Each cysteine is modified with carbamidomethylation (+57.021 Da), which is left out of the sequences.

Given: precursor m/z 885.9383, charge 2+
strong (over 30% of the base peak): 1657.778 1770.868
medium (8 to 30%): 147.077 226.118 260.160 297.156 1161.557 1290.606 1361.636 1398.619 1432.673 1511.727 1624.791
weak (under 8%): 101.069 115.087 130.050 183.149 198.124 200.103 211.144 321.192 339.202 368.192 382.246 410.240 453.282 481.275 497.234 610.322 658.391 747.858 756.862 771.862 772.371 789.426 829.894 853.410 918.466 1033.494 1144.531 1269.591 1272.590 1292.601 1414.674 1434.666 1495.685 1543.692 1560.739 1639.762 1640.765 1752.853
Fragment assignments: {"130.050": "y1-17", "147.077": "y1", "183.149": "a2", "198.124": "int. PQ-28", "200.103": "int. QA", "211.144": "b2", "226.118": "int. PQ", "260.160": "y2", "297.156": "int. PQA", "321.192": "b3-18", "339.202": "b3", "368.192": "int. PQAA", "382.246": "a4", "410.240": "b4", "453.282": "a5", "481.275": "b5", "497.234": "int. PQAAE", "610.322": "b6", "658.391": "y5", "747.858": "b13-17^2", "771.862": "y13-18^2", "772.371": "y13-17^2", "789.426": "y6", "853.410": "b8", "918.466": "y7", "1033.494": "y8", "1144.531": "y9-17", "1161.557": "y9", "1269.591": "b11", "1272.590": "y10-18", "1290.606": "y10", "1361.636": "y11", "1414.674": "y12-18", "1432.673": "y12", "1511.727": "b13", "1543.692": "y13-17", "1560.739": "y13", "1624.791": "b14", "1639.762": "y14-18", "1640.765": "y14-17", "1657.778": "y14", "1770.868": "p"}
Top hit: LPQAAEQDEMRLELQ
P(correct): 0.99
Matched intensity: 91% | Bonds covered: 13 of 14 | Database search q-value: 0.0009 | Source protein: Somatostatin (Sst, P60041) | Organism: Mus musculus | Neutral mass: 1769.862 Da

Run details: Material from Mus musculus was analysed. Peptidomics of mouse enteroendocrine cells (FACS-purified NeuroD1/YFP-positive cells), gastrointestinal tissue and primary intestinal culture supernatants to identify novel gut-derived peptides. Designs include regional comparison along the gut, basal versus forskolin/IBMX/glucose-stimulated secretion, and lean versus high fat diet-fed mice. Selected candidate peptides were then tested in vivo for effects on glucose tolerance. Keep in mind that nobody digested this sample with a protease before measuring it. The peptides were measured on Q Exactive.